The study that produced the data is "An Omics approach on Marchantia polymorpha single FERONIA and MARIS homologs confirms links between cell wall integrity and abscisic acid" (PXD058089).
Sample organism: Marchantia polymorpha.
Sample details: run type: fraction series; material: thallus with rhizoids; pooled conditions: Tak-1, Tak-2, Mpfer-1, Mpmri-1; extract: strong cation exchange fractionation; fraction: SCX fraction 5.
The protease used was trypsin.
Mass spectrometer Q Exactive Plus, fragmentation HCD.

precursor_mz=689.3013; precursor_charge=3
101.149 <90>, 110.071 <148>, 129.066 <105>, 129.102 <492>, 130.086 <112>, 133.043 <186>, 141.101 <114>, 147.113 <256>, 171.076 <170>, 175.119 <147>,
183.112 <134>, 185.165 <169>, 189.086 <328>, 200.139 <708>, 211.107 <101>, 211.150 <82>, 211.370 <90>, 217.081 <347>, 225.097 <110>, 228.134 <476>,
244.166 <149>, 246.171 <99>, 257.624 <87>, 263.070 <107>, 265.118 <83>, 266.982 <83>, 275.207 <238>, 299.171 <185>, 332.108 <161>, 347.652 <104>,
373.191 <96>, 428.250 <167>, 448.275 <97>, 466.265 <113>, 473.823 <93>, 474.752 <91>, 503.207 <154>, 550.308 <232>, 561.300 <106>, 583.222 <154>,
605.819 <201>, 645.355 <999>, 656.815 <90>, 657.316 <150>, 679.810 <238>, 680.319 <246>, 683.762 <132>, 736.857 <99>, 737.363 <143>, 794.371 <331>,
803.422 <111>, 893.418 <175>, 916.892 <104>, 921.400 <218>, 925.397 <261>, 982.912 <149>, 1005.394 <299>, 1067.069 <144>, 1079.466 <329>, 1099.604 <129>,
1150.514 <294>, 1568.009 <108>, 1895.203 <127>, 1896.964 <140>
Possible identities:
1. TDDM(ox)DEDEPAKLENGDKK: 99%
Mods: oxidation on M4 | Bond coverage: 11 of 17 | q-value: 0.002 | From protein: Nucleolar protein 56 (AXG93_2415s1090, A0A176VUP9) | Location: 480-497 | Taxon: Marchantia polymorpha | Measured neutral mass: 2064.882 Da
Marked peaks:
101.149 <90> [unknown], 110.071 <148> [unknown], 129.066 <105> [unknown], 129.102 <492> [y1-H2O], 130.086 <112> [y1-NH3], 133.043 <186> [unknown], 141.101 <114> [unknown], 147.113 <256> [y1], 171.076 <170> [unknown], 175.119 <147> [unknown],
183.112 <134> [unknown], 185.165 <169> [unknown], 189.086 <328> [a2], 200.139 <708> [unknown], 211.107 <101> [unknown], 211.150 <82> [unknown], 211.370 <90> [unknown], 217.081 <347> [b2], 225.097 <110> [unknown], 228.134 <476> [unknown],
244.166 <149> [unknown], 246.171 <99> [unknown], 257.624 <87> [unknown], 263.070 <107> [unknown], 265.118 <83> [unknown], 266.982 <83> [unknown], 275.207 <238> [y2], 299.171 <185> [unknown], 332.108 <161> [b3], 347.652 <104> [unknown],
373.191 <96> [unknown], 428.250 <167> [unknown], 448.275 <97> [unknown], 466.265 <113> [y8^2], 473.823 <93> [unknown], 474.752 <91> [unknown], 503.207 <154> [unknown], 550.308 <232> [y10^2], 561.300 <106> [y5], 583.222 <154> [unknown],
605.819 <201> [y11-H2O^2], 645.355 <999> [unknown], 656.815 <90> [unknown], 657.316 <150> [unknown], 679.810 <238> [unknown], 680.319 <246> [unknown], 683.762 <132> [unknown], 736.857 <99> [y13^2], 737.363 <143> [y13^2 13C], 794.371 <331> [y14^2],
803.422 <111> [y7], 893.418 <175> [unknown], 916.892 <104> [y16-NH3^2], 921.400 <218> [unknown], 925.397 <261> [y16^2], 982.912 <149> [y17^2], 1005.394 <299> [unknown], 1067.069 <144> [unknown], 1079.466 <329> [unknown], 1099.604 <129> [y10],
1150.514 <294> [unknown], 1568.009 <108> [unknown], 1895.203 <127> [unknown], 1896.964 <140> [unknown]